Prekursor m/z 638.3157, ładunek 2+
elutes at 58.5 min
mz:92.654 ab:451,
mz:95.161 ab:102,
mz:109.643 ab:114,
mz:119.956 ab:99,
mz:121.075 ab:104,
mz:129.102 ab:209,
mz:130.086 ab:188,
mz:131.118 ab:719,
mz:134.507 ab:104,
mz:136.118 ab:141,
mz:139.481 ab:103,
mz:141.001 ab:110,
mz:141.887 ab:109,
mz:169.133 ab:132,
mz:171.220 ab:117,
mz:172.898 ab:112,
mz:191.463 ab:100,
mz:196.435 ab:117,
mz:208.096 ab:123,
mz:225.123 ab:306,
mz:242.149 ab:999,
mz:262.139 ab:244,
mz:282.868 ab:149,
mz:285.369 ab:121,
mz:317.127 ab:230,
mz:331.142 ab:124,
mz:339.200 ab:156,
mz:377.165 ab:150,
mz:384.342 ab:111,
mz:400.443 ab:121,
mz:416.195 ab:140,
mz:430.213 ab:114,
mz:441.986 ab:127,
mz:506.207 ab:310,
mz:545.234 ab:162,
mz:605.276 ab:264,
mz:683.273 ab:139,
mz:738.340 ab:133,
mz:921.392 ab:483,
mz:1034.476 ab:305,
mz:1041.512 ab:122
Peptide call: LQIGC[+57.0215]VVEDDK
Est. probability: 0.99
Competing matches: none
Modified residues: carbamidomethylation on C5; Elemental formula: C53H90N14O20S; Calculated monoisotopic mass: 1274.6177 Da; Precursor mass error: -0.6 ppm; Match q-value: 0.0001; Observed mass: 1274.617 Da; Order not shown by the fragments: L1-Q2, G4-V6, D10-K11
Peak annotations:
m/z 242.15: b2
m/z 921.39: y8
m/z 506.21: y4
m/z 225.12: b2-17
m/z 1034.48: y9
m/z 605.28: y5
m/z 262.14: y2
m/z 317.13: internal GC[+57.0215]V
m/z 129.10: y1-18
m/z 130.09: y1-17
m/z 377.17: y3
m/z 416.20: internal GC[+57.0215]VV
m/z 331.14: internal IGC[+57.0215]
m/z 430.21: internal IGC[+57.0215]V

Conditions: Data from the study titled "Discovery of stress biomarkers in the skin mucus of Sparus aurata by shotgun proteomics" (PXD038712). The sample comes from Sparus aurata. Experimental condition: material: skin mucus; treatment: hypoxia. Digestion of the proteins employed trypsin. Tandem mass spectra were obtained on Q Exactive.